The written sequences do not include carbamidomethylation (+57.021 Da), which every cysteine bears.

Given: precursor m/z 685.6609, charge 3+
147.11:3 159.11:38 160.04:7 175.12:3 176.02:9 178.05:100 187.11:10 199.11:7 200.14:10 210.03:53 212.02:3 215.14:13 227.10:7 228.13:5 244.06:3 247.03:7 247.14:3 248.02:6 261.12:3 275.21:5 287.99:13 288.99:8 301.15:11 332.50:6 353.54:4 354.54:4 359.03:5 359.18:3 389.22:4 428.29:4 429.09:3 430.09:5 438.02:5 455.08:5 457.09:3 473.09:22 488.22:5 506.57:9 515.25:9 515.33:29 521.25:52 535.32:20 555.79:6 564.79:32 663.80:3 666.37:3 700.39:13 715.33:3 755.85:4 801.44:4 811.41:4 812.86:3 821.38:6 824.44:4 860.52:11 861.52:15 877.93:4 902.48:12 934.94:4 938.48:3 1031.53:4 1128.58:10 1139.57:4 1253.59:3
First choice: SVNLMEQNSNNSAMPYKK (prob. 0.99)
Chemical formula: C85H139N25O30S2 | Intensity explained: 19% | Bond coverage: 12 of 17 | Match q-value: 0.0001 | Taxon: Mus musculus | Observed mass: 2053.961 Da
Peak labels: 147.11 is y1, 159.11 is a2, 187.11 is b2, 275.21 is y2, 301.15 is b3, 535.32 is y4, 666.37 is y5, 755.85 is y13(2+), 812.86 is y14-NH3(2+), 821.38 is y14(2+), 824.44 is y7, 877.93 is y15(2+), 934.94 is y16(2+), 938.48 is y8, 1139.57 is y10, 1253.59 is y11

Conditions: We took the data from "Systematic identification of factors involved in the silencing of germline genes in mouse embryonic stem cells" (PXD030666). The sample material stems from Mus musculus. Digestion protease: trypsin. Measured on Q Exactive Plus.